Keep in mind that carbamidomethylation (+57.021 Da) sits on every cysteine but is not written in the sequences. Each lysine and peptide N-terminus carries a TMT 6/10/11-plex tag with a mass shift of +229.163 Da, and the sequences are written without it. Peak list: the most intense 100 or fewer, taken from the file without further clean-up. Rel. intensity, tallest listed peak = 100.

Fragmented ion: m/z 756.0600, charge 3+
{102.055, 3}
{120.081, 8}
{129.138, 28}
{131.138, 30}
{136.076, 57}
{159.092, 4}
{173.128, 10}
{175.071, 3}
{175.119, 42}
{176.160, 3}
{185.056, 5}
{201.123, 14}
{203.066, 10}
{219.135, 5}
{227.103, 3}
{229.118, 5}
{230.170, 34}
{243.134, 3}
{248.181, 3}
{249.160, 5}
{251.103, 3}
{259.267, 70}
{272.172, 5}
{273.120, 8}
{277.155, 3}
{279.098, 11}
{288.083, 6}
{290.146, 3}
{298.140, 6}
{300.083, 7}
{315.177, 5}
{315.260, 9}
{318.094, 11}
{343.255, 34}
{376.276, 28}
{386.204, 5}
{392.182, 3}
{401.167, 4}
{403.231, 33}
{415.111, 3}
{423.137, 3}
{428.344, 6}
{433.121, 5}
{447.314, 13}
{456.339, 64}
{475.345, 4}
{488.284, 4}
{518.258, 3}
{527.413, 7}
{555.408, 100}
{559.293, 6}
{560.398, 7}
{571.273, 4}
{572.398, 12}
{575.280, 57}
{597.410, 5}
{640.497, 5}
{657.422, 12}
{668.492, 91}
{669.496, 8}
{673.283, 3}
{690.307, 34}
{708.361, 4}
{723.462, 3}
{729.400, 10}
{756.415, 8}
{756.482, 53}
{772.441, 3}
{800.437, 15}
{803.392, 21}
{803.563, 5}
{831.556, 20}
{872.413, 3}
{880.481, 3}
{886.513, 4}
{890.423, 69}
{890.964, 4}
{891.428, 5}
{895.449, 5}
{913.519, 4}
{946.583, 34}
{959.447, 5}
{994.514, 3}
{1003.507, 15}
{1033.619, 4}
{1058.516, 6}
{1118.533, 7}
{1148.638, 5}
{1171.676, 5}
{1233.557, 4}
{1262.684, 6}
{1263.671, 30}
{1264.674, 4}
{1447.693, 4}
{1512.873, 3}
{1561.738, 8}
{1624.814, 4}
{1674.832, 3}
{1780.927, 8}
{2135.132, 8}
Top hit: LIVLYDSN[Deamidated]DISLDGDLDR (almost certain)
Elemental formula: C96[13C]4H161N22[15N]O36
Calculated mass: 2265.1579 Da
Precursor error: +0.1 ppm
Bonds covered: 17 of 17
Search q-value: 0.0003
Organism: Bacillus subtilis
Observed mass: 2265.158 Da
Order not fixed by the main ion series: none
Explained peaks:
175.119  y1+
290.146  y2+
403.231  y3+
518.258  y4+
575.280  y5+
690.307  y6+
803.392  y7+
890.423  y8+
1003.507  y9+
1118.533  y10+
1233.557  y11+
343.255  b1+
456.339  b2+
555.408  b3+
668.492  b4+
831.556  b5+
946.583  b6+
1033.619  b7+
1148.638  b8+
1263.671  b9+
273.120  y2-NH3+
386.204  y3-NH3+
673.283  y6-NH3+
872.413  y8-H2O+
315.260  a1+
428.344  a2+
527.413  a3+
640.497  a4+
803.563  a5+
173.128  int. IS-CO
175.071  int. DS-CO
185.056  int. DS-H2O
201.123  int. IS
203.066  int. DS
229.118  int. DI
249.160  int. LY-CO
251.103  int. YD-CO
277.155  int. LY
279.098  int. YD
288.083  int. DGD
300.083  int. DSN[Deamidated]-H2O
318.094  int. DSN[Deamidated]
392.182  int. LYD
401.167  int. LDGD
433.121  int. DSN[Deamidated]D
136.076  immonium Y
230.170  intact tag
129.138  reporter
131.138  reporter
669.496  b4+ isotope
891.428  y8+ isotope
1264.674  b9+ isotope

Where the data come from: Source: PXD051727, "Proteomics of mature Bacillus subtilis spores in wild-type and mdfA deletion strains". The biological material was derived from Bacillus subtilis PY79. The digestion used trypsin. MS instrument: Orbitrap Fusion.